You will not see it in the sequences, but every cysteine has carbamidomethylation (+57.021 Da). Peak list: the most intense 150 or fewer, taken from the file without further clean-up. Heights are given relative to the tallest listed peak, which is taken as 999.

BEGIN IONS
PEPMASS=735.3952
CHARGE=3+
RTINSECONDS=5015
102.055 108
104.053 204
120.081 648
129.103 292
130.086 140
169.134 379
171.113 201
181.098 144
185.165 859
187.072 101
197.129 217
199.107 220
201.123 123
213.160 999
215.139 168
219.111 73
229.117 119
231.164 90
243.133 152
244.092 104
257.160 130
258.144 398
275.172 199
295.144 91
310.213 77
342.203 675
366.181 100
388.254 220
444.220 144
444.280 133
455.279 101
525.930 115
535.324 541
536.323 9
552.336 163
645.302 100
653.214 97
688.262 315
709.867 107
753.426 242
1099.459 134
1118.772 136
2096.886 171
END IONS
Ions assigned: 275.172 y2 +QK, 388.254 y3 +L, 535.324 y4 +F, 753.426 y6 +AF, 213.160 b2 +VL, 342.203 b3 +E, 455.279 b4 +L, 552.336 b5 +P, 129.103 y1-H2O, 130.086 y1-NH3, 257.160 y2-H2O, 258.144 y2-NH3, 185.165 a2, 169.134 internal PV-CO, 171.113 internal PT-CO, 181.098 internal PT-H2O, 187.072 internal GE, 197.129 internal PV, 199.107 internal PT, 201.123 internal DI-CO, 215.139 internal LE-CO, 219.111 internal AF, 229.117 internal DI, 243.133 internal LE, 244.092 internal GGE, 295.144 internal FF, 310.213 internal LPV, 366.181 internal AFF, 102.055 immonium E, 104.053 immonium M, 120.081 immonium F, 536.323 y4+i
Peptide call: VLELPVPTMGGEDIAFFLQK
Assignment confidence: highly likely
Mods: none
Theoretical neutral mass: 2203.1599 Da
Error: +1.8 ppm
Intensity explained: 84%
Backbone bonds with an ion: 8 of 19
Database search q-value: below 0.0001
Neutral mass: 2203.164 Da
Residues whose order the peaks leave open: V1-L2, V6-I14, A15-F16, Q19-K20

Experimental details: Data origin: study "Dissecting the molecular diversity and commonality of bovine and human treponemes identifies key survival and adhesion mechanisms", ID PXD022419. Recorded for this sample: material: cell pellet. The protease here was trypsin. The measurements were made on Q Exactive.